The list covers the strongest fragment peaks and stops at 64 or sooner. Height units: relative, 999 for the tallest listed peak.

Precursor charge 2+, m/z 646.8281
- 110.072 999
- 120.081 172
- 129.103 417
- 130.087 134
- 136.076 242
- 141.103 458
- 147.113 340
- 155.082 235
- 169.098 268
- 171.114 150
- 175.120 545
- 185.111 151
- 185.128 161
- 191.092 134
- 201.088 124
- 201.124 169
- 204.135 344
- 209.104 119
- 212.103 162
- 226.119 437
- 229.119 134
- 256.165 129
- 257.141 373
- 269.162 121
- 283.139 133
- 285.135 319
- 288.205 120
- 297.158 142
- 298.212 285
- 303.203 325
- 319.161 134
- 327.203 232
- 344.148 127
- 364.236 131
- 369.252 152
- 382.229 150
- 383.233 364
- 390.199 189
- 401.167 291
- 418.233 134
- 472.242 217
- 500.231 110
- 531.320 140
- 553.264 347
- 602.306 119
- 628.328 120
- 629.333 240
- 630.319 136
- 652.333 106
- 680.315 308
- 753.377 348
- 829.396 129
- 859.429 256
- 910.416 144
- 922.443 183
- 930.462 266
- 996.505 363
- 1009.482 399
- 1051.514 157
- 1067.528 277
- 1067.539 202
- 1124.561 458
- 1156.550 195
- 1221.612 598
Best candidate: APGAGSVTVYADGK
Reliability: 0.99
Modified residues: none | Chemical formula: C56H89N15O20 | Theoretical neutral mass: 1291.6408 Da | Mass error: +0.6 ppm | Matched intensity: 38% | Neutral mass: 1291.642 Da | Order not shown by the fragments: G5-V7
Fragment matches:
  147.113 y1
  204.135 y2
  319.161 y3
  390.199 y4
  553.264 y5
  652.333 y6
  753.377 y7
  996.505 y10
  1067.539 y11
  1124.561 y12
  1221.612 y13
  169.098 b2
  226.119 b3
  297.158 b4
  129.103 y1-H2O
  130.087 y1-NH3
  602.306 y13-H2O^2+
  141.103 a2
  269.162 a4
  283.139 int(PGAG)
  136.076 immonium Y

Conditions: Source organism: Streptomyces rimosus subsp. rimosus. Recorded for this sample: material: cells. The sample was digested using trypsin. MS instrument: Q Exactive HF. Fragment m/z values are singly charged equivalents where a charge could be assigned, and as recorded otherwise.